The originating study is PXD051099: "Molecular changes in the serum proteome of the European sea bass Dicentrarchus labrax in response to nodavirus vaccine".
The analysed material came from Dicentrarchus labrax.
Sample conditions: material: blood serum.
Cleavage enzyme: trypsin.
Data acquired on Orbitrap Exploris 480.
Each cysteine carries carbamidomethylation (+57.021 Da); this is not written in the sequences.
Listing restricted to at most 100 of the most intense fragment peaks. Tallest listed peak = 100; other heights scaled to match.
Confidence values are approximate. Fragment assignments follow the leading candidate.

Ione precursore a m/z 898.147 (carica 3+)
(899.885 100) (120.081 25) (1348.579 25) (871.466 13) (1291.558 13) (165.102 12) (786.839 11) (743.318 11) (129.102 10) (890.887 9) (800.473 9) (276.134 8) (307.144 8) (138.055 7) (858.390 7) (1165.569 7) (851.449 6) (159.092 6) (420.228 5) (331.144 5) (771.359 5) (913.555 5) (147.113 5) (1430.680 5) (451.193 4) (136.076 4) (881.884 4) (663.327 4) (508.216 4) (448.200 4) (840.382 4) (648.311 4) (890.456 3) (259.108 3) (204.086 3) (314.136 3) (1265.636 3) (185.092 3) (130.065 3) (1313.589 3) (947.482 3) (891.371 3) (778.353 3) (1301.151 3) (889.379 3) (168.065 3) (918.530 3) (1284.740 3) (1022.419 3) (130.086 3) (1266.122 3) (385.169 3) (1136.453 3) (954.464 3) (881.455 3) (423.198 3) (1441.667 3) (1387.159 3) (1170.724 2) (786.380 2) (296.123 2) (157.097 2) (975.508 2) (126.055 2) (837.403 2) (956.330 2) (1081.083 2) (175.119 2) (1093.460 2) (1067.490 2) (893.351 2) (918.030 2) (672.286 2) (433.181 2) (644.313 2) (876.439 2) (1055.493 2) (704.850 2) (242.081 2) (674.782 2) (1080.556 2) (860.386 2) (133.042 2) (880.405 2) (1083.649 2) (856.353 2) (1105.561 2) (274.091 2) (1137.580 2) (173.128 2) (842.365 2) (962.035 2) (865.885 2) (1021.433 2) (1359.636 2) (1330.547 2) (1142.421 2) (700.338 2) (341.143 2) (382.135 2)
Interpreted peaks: y1 +K at 147.113; y2 +C at 307.144; y3 +I at 420.228; y7 at 800.473; y8 +I at 913.555; y10 +GL at 1083.649; y12 +NS at 1284.740; y17 2+ at 918.030; b3 +FYH at 448.200; b5 +SH at 672.286; b6 +V at 771.359; b7 +S at 858.390; b11 2+ at 648.311; b12 2+ +I at 704.850; b16 2+ at 890.456; b18 2+ +IG at 975.508; b20 2+ +PL at 1080.556; y1-H2O at 129.102; y1-NH3 at 130.086; b7-H2O at 840.382; immonium F at 120.081; immonium C(cam) at 133.042; immonium Y at 136.076; y17 2+ iso1 at 918.530
Suggested sequence: FYHSHVSPPKDINSGLIGPLIICK
Probability: 99%
PTMs: only the fixed ones
Monoisotopic mass: 2691.4207 Da
Matched intensity: 23%
Cleavages seen: 14 of 23
Species: Dicentrarchus labrax
Precursor neutral mass: 2691.419 Da
Stretches of unproven order: F1-H3, S4-H5, P8-D11, N13-S14, G15-L16, P19-L20